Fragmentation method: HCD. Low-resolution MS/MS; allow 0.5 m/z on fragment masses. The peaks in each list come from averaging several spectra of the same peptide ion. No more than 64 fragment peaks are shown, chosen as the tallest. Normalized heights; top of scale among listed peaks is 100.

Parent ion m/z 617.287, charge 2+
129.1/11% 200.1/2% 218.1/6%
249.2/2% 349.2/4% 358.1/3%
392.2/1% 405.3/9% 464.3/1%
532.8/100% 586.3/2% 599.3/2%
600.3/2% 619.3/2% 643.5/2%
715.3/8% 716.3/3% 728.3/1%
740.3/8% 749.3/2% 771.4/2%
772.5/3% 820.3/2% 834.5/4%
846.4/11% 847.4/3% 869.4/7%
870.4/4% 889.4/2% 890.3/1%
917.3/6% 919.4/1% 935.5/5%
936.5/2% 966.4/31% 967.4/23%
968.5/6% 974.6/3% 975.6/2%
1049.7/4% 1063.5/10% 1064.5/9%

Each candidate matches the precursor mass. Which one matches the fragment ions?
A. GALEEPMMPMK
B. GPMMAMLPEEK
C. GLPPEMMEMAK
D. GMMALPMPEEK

GLPPEMMEMAK, candidate C.

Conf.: 0.99
Assigned peaks: [(129.1, "y1-H2O+"), (200.1, "y2-H2O+"), (218.1, "y2+"), (349.2, "y3+"), (740.3, "y6+"), (869.4, "y7+"), (870.4, "y7+ M+1"), (966.4, "y8+"), (967.4, "y8+ M+1"), (1063.5, "y9+")]